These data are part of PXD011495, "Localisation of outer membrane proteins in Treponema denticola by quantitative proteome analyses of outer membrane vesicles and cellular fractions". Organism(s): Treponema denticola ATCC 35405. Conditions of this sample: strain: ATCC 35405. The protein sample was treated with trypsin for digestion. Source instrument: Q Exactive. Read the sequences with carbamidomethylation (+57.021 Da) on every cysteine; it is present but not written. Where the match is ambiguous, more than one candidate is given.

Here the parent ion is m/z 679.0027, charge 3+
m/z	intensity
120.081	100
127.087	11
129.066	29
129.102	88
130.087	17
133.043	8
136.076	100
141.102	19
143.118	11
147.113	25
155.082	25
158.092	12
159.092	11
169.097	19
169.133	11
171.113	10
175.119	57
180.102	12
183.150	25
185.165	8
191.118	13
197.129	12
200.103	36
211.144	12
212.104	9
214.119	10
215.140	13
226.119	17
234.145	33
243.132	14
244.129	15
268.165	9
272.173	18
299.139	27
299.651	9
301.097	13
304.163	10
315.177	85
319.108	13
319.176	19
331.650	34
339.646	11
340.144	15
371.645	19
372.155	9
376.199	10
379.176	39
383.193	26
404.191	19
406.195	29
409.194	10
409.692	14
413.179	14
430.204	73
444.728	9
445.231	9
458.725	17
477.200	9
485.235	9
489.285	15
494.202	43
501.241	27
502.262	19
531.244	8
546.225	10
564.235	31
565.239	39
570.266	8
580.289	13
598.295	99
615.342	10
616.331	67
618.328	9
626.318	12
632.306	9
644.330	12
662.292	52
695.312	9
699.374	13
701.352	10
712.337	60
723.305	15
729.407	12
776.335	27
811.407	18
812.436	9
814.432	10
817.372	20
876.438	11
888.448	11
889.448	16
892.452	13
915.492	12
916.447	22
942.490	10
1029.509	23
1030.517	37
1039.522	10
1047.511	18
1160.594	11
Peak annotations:
175.119 y1
379.176 y3
494.202 y4
565.239 y5
662.292 y6
331.650 y6++
776.335 y7
129.066 b2
200.103 b3
404.191 b5
632.306 b7
889.448 b9
1047.511 b11
1160.594 b12
158.092 y1-NH3
315.177 y3-CH4SO
430.204 y4-CH4SO
501.241 y5-CH4SO
598.295 y6-CH4SO
299.651 y6-CH4SO++
712.337 y7-CH4SO
811.407 y8-CH4SO
1029.509 b11-H2O
376.199 a5
120.081 F immonium
Potential peptides:
1) AGAFGIDKEGTLVNPAN[+0.9840]GM[+15.9949]R	confident
Chemical formula: C86H139N25O30S
Calculated monoisotopic mass: 2033.9840 Da
Precursor mass error: +1.1 ppm
Intensity explained: 42%
Backbone bonds with an ion: 13 of 19
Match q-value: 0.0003
Protein: Flagellar hook protein FlgE (flgE, F7IUZ4)
Residues: 115-134
Species: Treponema denticola
Observed mass: 2033.986 Da
Residues the ladder does not order: A1-G2, F4-G5, I6-D7, K8-E9, G10-T11, G18-M19